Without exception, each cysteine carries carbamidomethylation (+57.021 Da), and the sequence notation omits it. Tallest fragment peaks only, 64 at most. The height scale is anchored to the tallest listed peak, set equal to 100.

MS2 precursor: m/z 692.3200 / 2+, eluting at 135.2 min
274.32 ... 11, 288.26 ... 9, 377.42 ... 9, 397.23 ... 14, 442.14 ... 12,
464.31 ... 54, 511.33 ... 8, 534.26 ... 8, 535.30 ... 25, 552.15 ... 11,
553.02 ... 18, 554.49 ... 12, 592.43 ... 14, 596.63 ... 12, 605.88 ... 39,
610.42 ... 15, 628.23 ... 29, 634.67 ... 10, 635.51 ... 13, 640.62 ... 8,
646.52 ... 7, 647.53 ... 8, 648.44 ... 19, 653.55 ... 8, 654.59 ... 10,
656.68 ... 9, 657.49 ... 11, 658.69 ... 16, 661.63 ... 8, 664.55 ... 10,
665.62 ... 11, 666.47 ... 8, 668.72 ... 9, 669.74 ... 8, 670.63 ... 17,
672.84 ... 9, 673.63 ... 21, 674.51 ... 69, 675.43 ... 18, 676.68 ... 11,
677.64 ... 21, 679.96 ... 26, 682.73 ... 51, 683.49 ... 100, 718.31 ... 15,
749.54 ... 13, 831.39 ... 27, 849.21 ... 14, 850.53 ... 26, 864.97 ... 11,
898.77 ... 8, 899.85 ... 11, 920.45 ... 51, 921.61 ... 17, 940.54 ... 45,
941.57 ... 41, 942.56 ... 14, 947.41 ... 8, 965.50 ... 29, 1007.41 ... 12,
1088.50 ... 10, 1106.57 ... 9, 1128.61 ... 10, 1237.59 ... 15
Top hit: [Acetyl]-MNMDTTLASVMK
P(correct): 0.99
PTMs: acetylation on the N-terminus
Mass error: +0.8 ppm
Cleavages seen: 11 of 11
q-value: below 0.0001
Order taken from the database: none
Ions assigned:
prec-H2O 2+: 683.49
y4: 464.31
b8: 920.45
y11 2+: 605.88
y9: 965.50
b7-H2O: 831.39
y8: 850.53
y5: 535.30
y6: 648.44
b8 isotope: 921.61
b6-H2O: 718.31
b11: 1237.59
y7: 749.54
b9: 1007.41
b10-H2O: 1088.50
b2: 288.26
y3: 377.42
b10: 1106.57
b4: 534.26
y9-H2O: 947.41

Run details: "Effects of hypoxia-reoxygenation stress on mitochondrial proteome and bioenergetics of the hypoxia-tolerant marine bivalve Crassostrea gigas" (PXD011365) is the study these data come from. Species: Magallana gigas. Recorded for this sample: material: gill mitochondria; extract: phosphoprotein-enriched mitochondrial proteins. The peptides come from proteins digested with trypsin. Ion dissociation was performed by CID. Expect fragment mass errors of up to 0.5 m/z.